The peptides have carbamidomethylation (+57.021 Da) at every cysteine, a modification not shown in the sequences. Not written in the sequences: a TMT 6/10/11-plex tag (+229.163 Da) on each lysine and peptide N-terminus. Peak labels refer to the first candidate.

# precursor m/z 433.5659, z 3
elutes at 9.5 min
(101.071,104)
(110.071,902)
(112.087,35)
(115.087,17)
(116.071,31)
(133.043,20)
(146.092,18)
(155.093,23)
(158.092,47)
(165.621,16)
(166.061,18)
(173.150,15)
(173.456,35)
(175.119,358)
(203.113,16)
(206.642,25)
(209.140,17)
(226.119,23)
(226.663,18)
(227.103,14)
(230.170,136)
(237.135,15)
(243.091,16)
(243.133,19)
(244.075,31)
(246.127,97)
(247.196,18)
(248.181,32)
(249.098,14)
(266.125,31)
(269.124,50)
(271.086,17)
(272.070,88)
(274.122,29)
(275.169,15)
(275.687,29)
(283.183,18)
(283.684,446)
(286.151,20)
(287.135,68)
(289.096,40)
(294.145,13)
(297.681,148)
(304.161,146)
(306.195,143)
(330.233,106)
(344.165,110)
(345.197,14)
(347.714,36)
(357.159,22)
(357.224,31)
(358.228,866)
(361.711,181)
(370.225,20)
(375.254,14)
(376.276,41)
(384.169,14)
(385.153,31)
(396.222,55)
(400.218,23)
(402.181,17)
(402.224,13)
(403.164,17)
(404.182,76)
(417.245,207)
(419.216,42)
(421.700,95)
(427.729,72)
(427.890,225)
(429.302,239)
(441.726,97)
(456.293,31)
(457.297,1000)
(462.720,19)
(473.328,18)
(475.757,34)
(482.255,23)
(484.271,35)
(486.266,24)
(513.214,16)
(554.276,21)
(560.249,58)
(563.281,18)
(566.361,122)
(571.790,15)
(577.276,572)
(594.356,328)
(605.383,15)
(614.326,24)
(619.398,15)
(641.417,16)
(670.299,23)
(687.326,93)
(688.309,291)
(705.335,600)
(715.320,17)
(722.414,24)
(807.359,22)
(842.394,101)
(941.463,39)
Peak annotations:
imm Q: 101.071
imm H: 110.071
imm R-NH3: 112.087
imm C(cam): 133.043
y1-NH3+: 158.092
y1+: 175.119
VH-CO internal: 209.140
cleaved tag: 230.170
VH internal: 237.135
IE internal: 243.133
CI-CO internal: 246.127
HQ internal: 266.125
CI internal: 274.122
y2-H2O+: 286.151
y2-NH3+: 287.135
QC internal: 289.096
b3++: 297.681
y2+: 304.161
a1+: 330.233
y5-H2O++: 344.165
b1+: 358.228
b4++: 361.711
CIE-H2O internal: 385.153
y3-NH3+: 400.218
QCI internal: 402.181
CIE internal: 403.164
y3+: 417.245
y6++: 421.700
precursor-NH3+++: 427.890
a2+: 429.302
b5++: 441.726
b2+: 457.297
y7-NH3++: 462.720
b7-NH3++: 554.276
y4-NH3+: 560.249
a3+: 566.361
y4+: 577.276
b3+: 594.356
y5-H2O+: 687.326
y5-NH3+: 688.309
y5+: 705.335
b4+: 722.414
y6+: 842.394
y7+: 941.463
Sequence: QVHQCIER
How sure: 0.99
Mods: only the fixed ones
Elemental formula: C51[13C]4H92N17[15N]O16S
Monoisotopic mass: 1297.6764 Da
Mass error: -0.4 ppm
Share of listed intensity explained: 79%
Bonds covered: 7 of 7
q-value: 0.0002
Protein: Protein FAM136A (FAM136A, Q96C01)
Species: Homo sapiens
Precursor neutral mass: 1297.676 Da
Order not shown by the fragments: none

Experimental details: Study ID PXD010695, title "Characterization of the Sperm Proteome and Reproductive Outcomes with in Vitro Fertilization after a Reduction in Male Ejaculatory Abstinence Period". This sample is of Homo sapiens origin. Peptides were generated by digestion with trypsin. Measured on Orbitrap Fusion (HCD).